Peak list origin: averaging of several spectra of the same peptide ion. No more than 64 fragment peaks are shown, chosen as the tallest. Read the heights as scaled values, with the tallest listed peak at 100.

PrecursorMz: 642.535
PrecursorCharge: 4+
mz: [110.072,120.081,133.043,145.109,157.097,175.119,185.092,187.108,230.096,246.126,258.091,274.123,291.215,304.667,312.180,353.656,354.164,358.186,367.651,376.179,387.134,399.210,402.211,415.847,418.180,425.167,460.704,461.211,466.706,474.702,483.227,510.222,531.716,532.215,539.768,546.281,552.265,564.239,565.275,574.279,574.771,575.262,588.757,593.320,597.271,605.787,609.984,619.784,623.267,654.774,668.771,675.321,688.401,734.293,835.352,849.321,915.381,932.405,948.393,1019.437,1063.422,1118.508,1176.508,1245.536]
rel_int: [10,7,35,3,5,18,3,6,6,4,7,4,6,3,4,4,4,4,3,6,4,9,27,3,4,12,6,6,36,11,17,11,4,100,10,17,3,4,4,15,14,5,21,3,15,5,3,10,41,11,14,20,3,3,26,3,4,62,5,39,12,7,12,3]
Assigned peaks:
110.07  imm(H)
120.08  imm(F)
133.04  imm(C(cam))
145.11  tag ion
157.10  SP-CO internal
175.12  y1
185.09  SP internal
187.11  VS internal
230.10  PC[+57.0215]-CO internal
246.13  LC[+57.0215]-CO internal
258.09  PC[+57.0215] internal
274.12  LC[+57.0215] internal
312.18  y2
367.65  b5²⁺
376.18  b6-H3PO4²⁺
387.13  PC[+57.0215]E internal
399.21  y3
402.21  b3-H3PO4
418.18  y6²⁺
425.17  b6²⁺
466.71  y7²⁺
474.70  b7²⁺
483.23  b8-H3PO4²⁺
510.22  y8²⁺
532.22  b8²⁺
539.77  b9-H3PO4²⁺
546.28  y4
564.24  PHDVD internal
588.76  b9²⁺
619.78  b10-H3PO4²⁺
668.77  b10²⁺
675.32  y5
734.29  b5
835.35  y6
849.32  b6
915.38  y7-NH3
932.41  y7
948.39  b7
1019.44  y8
1063.42  b8
1118.51  y9
1176.51  b9
Candidate sequences:
1. [+144.1021]-STS[+79.9663]PHDVDLC[+57.0215]LVSPC[+57.0215]EFSHR, 70%
2. [+144.1021]-ST[+79.9663]SPHDVDLC[+57.0215]LVSPC[+57.0215]EFSHR, 15%
3. [+144.1021]-S[+79.9663]TSPHDVDLC[+57.0215]LVSPC[+57.0215]EFSHR, 10%
Protein match: Microtubule-associated protein 1S (Map1s, Q8C052)
Protein positions: 658-677

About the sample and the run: The sample originates from Mus musculus. Fragmentation: HCD.